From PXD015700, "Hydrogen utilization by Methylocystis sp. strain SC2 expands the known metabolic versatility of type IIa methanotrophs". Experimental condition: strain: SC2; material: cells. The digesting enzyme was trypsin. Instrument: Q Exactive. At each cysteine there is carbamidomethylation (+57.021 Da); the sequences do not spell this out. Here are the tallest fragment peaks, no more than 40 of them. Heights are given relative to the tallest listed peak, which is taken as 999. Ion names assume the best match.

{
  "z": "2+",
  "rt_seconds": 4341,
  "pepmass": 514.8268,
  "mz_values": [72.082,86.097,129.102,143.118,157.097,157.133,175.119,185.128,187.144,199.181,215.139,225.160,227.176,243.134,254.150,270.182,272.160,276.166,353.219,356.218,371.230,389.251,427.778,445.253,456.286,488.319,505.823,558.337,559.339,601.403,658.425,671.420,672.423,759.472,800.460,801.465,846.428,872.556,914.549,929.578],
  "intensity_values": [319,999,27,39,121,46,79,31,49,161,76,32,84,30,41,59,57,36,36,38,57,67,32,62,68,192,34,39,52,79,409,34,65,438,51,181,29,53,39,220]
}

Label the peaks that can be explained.
y1 +R = 175.119 | y2 +T = 276.166 | y3 +L = 389.251 | y4 +V = 488.319 | y5 +I = 601.403 | y6 +G = 658.425 | y7 +T = 759.472 | y8 +L = 872.556 | y9 +G = 929.578 | b2 +VG = 157.097 | b3 +L = 270.182 | b4 +T = 371.230 | y8-H2O++ = 427.778 | y9-H2O++ = 456.286 | b4-H2O = 353.219 | a2 = 129.102 | parent-H2O++ = 505.823 | int LT-CO = 187.144 | int LT = 215.139 | int GLT-H2O = 254.150 | int GLT = 272.160 | V immonium = 72.082 | L/I immonium = 86.097

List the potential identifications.
VGLTGIVLTR (99%)
Likely also present: ILELLAQAR, charge 2, m/z 513.82; its peaks: b2 = 227.176 | b3 = 356.218 | y4 = 445.253 | y5 = 558.337 | y6 = 671.420 | y7 = 800.460